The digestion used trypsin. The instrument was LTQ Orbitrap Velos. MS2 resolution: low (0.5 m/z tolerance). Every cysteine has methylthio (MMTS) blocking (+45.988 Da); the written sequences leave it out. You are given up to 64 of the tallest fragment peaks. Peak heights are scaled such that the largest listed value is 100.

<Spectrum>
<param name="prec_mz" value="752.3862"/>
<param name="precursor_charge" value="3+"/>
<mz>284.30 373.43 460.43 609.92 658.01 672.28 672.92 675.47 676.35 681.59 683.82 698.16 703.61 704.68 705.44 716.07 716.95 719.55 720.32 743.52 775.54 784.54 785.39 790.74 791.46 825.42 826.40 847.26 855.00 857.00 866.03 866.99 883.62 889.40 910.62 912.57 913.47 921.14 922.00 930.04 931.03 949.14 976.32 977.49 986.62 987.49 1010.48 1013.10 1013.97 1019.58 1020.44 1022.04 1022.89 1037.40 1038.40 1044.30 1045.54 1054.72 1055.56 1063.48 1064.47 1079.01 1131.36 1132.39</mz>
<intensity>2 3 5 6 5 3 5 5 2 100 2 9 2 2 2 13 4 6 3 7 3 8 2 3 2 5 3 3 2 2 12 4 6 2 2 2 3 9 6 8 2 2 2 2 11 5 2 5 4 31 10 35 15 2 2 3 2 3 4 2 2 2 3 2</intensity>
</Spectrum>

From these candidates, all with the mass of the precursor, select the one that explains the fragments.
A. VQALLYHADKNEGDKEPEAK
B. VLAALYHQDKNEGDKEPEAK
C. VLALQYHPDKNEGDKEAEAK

C

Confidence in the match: fairly high
Assignments:
m/z 675.47: y6
m/z 976.32: y9
m/z 609.92: y11^2
m/z 716.07: y13^2
m/z 784.54: y14^2
m/z 866.03: y15^2
m/z 930.04: y16^2
m/z 986.62: y17^2
m/z 1022.04: y18^2
m/z 681.59: y18^3
m/z 825.42: b7
m/z 1037.40: b9
m/z 1019.58: b18^2
m/z 921.14: y16-18^2
m/z 698.16: b19-17^3 or b19-18^3
m/z 676.35: y6 iso1
m/z 826.40: b7 iso1
m/z 1038.40: b9 iso1